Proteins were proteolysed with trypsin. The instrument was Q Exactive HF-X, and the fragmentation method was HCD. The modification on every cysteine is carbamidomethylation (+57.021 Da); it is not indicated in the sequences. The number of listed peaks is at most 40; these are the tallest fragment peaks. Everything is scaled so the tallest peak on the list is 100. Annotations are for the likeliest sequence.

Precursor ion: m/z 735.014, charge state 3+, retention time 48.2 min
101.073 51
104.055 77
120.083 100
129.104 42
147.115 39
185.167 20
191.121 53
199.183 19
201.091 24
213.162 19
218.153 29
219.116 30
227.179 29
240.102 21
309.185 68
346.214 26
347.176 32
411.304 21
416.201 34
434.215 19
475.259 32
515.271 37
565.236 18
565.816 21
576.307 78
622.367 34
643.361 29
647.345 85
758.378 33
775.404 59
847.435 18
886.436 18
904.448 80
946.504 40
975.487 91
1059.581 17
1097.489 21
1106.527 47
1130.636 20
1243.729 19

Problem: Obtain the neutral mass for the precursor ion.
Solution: By the relation M = (m/z − 1.00728) × 3, M is 2202.020 Da.

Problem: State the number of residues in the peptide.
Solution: Number of residues: 21.

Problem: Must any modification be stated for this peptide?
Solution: No, there is none to report.

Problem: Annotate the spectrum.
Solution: y1 +K at 147.12, y2 +A at 218.15, y3 +Q at 346.21, y4 +E at 475.26, y5 +T at 576.31, y6 +A at 647.35, y7 +Q at 775.40, y8 +E at 904.45, y9 +A at 975.49, y10 +M at 1106.53, b2 +AF at 219.12, b3 +Q at 347.18, y1-H2O at 129.10, y7-NH3 at 758.38, y8-H2O at 886.44, b4-H2O at 416.20, b5-H2O at 515.27, a2 at 191.12, int AE at 201.09, immonium Q at 101.07, immonium M at 104.06, immonium F at 120.08

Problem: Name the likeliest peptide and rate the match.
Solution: AFQSVSSFDGAMAEQATEQAK (high, 99%)
Probable second peptide in the scan: LILAIVQDKDSVR (2+), giving b2 at 227.18, b4 at 411.30, y7 at 847.44, y8 at 946.50, y10 at 1130.64